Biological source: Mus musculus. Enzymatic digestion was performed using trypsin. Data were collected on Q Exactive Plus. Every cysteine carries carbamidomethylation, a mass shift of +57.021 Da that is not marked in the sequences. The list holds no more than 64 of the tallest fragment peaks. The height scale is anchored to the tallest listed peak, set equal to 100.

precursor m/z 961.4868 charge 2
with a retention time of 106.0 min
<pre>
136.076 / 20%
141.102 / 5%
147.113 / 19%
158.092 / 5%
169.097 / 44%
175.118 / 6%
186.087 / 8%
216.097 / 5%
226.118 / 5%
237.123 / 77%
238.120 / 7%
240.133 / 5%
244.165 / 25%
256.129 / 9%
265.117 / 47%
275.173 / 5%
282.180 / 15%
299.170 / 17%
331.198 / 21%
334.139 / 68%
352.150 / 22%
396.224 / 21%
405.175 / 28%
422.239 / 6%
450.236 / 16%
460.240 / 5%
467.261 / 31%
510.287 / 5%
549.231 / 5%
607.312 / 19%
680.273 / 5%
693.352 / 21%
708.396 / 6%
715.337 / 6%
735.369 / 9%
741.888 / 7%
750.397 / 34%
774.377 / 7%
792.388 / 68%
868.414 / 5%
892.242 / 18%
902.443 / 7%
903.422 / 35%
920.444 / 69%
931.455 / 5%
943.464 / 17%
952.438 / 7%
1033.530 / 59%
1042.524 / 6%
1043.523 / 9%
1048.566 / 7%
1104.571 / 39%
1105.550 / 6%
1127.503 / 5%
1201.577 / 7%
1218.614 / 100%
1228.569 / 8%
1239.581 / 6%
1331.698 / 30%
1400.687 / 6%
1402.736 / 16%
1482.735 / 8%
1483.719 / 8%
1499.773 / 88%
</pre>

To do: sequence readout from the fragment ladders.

The 2+ precursor ion, m/z 961.4868, has neutral mass 1920.959 Da.

The y ladder begins at 19.018 (water plus a proton) and is read from the C-terminus:
y1 147.113: +128.095 = K
y2 244.165: +97.052 = P
y3 331.198: +87.033 = S
y4 460.240: +129.042 = E
y5 607.312: +147.072 = F
y 735.369: +128.057 = a gap (could be Q, or A + G, in either order)
y 792.388: +57.019 = G
y 920.444: +128.056 = Q
y 1033.530: +113.086 = L/I
y 1104.571: +71.041 = A
y 1218.614: +114.043 = N
y 1331.698: +113.084 = L/I
y 1402.736: +71.038 = A
y 1499.773: +97.037 = P
Remainder from the last y ion to MH+: 422.19 = an unassigned stretch

The b ions, taken from the N-terminus, build up from a proton (1.007):
b2 265.117: +264.110 = a gap (could be T + Y, in either order)
b3 352.150: +87.033 = S

Joining the ladders at b 352.150 and y 1499.773: 71.05 = A

What the steps support is (264.110 Da)SAPALNALQG(128.057 Da)FESPK; they leave the rest open. I and L are not distinguished.

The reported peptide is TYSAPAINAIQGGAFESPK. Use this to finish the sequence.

TY accounts for the 264.110 gap (calc. 264.111).
GA accounts for the 128.057 gap (calc. 128.059).
Its calculated mass is 1920.958 Da, and the precursor gives 1920.959.

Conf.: high, 99%
Ion assignments:
136.076 → imm Y
141.102 → int(AP-CO)
147.113 → y1
158.092 → int(NA-CO)
169.097 → int(AP)
186.087 → int(NA)
237.123 → a2
238.120 → int(SAP-H2O)
240.133 → int(APA)
244.165 → y2
256.129 → int(SAP)
265.117 → b2
282.180 → int(PAI)
299.170 → int(AIN)
331.198 → y3
334.139 → b3-H2O
352.150 → b3
396.224 → int(PAIN)
405.175 → b4-H2O
460.240 → y4
467.261 → int(PAINA)
607.312 → y5
693.352 → y14-NH3++
735.369 → y7
741.888 → y15-NH3++
750.397 → y15++
774.377 → y8-H2O
792.388 → y8
902.443 → y9-H2O
903.422 → y9-NH3
920.444 → y9
1033.530 → y10
1104.571 → y11
1201.577 → y12-NH3
1218.614 → y12
1331.698 → y13
1402.736 → y14
1499.773 → y15